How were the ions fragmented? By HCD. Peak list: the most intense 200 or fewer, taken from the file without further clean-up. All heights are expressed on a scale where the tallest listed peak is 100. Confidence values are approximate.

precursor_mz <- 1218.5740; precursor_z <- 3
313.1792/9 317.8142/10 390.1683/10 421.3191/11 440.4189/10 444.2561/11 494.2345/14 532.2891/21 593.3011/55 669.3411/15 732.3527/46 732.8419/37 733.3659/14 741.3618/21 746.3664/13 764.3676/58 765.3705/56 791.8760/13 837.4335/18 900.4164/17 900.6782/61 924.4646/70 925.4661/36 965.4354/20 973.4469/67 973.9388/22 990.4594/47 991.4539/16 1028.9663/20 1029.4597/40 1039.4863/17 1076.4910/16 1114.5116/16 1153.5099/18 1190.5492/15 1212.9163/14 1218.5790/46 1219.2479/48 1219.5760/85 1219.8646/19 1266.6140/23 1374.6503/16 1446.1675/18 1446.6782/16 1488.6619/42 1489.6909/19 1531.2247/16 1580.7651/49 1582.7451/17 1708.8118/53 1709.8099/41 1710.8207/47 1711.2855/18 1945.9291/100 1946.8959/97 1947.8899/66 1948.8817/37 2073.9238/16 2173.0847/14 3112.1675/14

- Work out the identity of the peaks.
  * 532.2891 = y4
* 669.3411 = y5
* 837.4335 = y7
* 924.4646 = y8
* 1039.4863 = y9
* 1374.6503 = y12
* 1488.6619 = y13
* 973.4469 = y17^2
* 2073.9238 = y18
* 1531.2247 = y27^2
* 494.2345 = b5
* 593.3011 = b6
* 764.3676 = b8
* 990.4594 = b10
* 1153.5099 = b11
* 1266.6140 = b12
* 741.3618 = b14^2
* 1580.7651 = b15
* 1708.8118 = b16
* 1028.9663 = y18-NH3^2
* 746.3664 = b8-H2O
* 732.3527 = b14-H2O^2
* 732.8419 = b14-NH3^2
* 1212.9163 = prec-NH3^3
* 765.3705 = b8 isotope
* 925.4661 = y8 isotope
* 991.4539 = b10 isotope
* 1029.4597 = y18-NH3^2 isotope
* 1709.8099 = b16 isotope
* 1710.8207 = b16 2nd isotope

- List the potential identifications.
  {"PHSTAVGNPEYLNTVQPTC(cam)VNSTFDSPAHWAQK": 0.99}

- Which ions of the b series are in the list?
  b5, b6, b8, b10, b11, b12, b14, b15 and b16.

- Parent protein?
  Epidermal growth factor receptor (EGFR, P00533), residues 1128 to 1160.

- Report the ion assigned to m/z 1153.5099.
  The peak at m/z 1153.5099 belongs to b11, i.e. the first 11 residues (PHSTAVGNPEY), charge 1+.